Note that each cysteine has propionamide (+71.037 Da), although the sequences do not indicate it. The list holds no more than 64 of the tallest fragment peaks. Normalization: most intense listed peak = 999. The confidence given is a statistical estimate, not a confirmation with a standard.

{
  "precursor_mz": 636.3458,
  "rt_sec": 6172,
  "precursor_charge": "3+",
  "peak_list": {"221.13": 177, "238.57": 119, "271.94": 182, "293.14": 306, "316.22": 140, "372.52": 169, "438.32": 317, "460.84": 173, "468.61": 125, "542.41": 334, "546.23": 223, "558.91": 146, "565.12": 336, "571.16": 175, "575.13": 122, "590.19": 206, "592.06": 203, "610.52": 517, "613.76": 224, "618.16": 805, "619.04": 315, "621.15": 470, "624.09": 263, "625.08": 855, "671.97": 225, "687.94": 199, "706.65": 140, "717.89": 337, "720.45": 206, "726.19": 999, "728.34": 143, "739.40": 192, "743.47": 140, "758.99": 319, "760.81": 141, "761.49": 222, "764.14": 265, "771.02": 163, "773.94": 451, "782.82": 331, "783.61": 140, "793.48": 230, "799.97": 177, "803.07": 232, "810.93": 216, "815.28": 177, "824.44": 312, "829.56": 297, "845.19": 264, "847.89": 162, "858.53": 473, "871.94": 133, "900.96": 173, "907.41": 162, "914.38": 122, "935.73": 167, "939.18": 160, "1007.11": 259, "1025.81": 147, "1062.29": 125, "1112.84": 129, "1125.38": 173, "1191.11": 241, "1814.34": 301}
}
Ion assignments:
- 316.22: y5²⁺
- 858.53: y7 +NI
- 726.19: y12²⁺
- 782.82: y13²⁺ +I
- 565.12: y14³⁺ +K
- 468.61: b8²⁺
- 764.14: b13²⁺
- 773.94: y13-H2O²⁺
- 438.32: b4-H2O
- 871.94: b15-H2O²⁺
Ranking:
- VDKIYDTTLNIIHYAK, probability 98%
PTMs: none
Formula: C88H139N21O26
Calculated monoisotopic mass: 1906.0200 Da
Mass error: -2.3 ppm
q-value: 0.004
Order not fixed by the main ion series: V1-D2, Y5-T8, N10-I11, I12-H13, Y14-K16

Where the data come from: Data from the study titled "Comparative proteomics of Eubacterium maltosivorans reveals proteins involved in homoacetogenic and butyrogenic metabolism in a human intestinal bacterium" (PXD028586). Organism of origin: Eubacterium maltosivorans. Conditions of this sample: material: cells; time: late exponential phase. For digestion, trypsin was used. The instrument in this experiment was LTQ Orbitrap; ions were fragmented by CID. Fragment masses are of low resolution, good to about 0.5 m/z.